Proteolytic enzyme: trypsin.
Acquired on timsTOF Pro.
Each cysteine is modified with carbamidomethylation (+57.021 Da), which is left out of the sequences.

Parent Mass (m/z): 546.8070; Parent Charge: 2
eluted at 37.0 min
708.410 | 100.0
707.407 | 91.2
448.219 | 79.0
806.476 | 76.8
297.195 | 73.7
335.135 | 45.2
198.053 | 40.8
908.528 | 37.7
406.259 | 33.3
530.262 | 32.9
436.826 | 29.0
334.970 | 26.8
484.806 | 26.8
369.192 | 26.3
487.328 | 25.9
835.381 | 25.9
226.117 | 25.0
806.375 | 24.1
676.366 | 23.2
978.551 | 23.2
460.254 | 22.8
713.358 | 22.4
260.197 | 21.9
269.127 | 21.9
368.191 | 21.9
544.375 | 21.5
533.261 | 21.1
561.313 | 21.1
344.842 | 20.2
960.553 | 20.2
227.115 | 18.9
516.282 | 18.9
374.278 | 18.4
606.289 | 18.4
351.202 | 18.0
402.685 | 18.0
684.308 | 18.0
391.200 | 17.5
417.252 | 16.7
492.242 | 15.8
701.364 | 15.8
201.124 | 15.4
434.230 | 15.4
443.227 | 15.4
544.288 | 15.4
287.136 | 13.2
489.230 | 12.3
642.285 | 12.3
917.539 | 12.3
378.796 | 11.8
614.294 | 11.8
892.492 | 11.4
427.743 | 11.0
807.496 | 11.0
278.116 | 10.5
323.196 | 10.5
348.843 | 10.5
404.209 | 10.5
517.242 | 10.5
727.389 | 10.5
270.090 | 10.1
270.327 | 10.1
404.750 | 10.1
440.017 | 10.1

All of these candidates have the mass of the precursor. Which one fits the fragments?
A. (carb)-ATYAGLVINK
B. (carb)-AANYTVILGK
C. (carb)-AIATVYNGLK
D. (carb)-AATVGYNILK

D: (carb)-AATVGYNILK.

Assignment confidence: 90%
Marked peaks: y2 260.197, y4 487.328, y6 707.407, y7 806.476, y9 978.551, b3 287.136, b5 443.227, b6 606.289, y9-H2O 960.553, b3-H2O 269.127, b4-H2O 368.191, internal GYN 335.135, internal YNI 391.200, internal GYNI 448.219